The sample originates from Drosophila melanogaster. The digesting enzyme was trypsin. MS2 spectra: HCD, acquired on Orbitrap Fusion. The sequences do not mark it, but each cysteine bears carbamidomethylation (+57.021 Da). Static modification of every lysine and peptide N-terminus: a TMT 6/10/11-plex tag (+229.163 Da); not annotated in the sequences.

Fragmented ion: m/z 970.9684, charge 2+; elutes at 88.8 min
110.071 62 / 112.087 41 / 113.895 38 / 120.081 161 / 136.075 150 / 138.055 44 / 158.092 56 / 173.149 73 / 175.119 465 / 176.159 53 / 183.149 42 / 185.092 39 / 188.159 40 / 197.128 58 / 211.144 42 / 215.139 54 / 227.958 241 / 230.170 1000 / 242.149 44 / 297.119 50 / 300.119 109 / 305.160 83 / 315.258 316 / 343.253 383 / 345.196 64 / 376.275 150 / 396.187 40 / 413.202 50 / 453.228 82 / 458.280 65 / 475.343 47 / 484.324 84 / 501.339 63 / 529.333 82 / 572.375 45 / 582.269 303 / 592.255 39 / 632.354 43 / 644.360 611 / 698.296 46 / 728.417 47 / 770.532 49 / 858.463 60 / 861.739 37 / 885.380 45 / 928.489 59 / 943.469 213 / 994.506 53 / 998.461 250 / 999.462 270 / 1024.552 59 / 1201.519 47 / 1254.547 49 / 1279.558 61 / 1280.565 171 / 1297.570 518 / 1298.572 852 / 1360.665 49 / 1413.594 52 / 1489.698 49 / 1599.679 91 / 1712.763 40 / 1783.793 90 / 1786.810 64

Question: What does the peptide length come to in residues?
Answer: The peptide has 14 residues.

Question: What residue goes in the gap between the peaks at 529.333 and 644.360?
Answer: Spacing 115.027 -> aspartate (D), residue mass 115.027.

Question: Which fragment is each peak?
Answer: y1 +R at 175.119 | y3 +MF at 453.228 | y4 +E at 582.269 | y7 +TSD at 885.380 | y8 +I at 998.461 | y11 +PSD at 1297.570 | b1 +L at 343.253 | b2 +W at 529.333 | b3 +D at 644.360 | b6 +PSD at 943.469 | y1-17 at 158.092 | y2-17 at 305.160 | y10-17^2+ at 592.255 | y11-18 at 1279.558 | y12-17^2+ at 698.296 | a1 at 315.258 | a2 at 501.339 | internal PS at 185.092 | internal IT-18 at 197.128 | internal IT at 215.139 | internal DPS at 300.119 | internal PSDI at 413.202 | R-17 immonium at 112.087 | F immonium at 120.081 | intact tag at 230.170 | y8 iso1 at 999.462

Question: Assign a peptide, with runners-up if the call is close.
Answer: LWDPSDITSDEMFR - 0.99

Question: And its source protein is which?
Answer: RE26342p (CG5958, Q8SYZ8), residues 134 to 147; number of other genes with the same peptide: 1.

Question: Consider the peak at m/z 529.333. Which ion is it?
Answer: Peak at m/z 529.333, assigned b2: the first 2 residues (LW), charge 1+.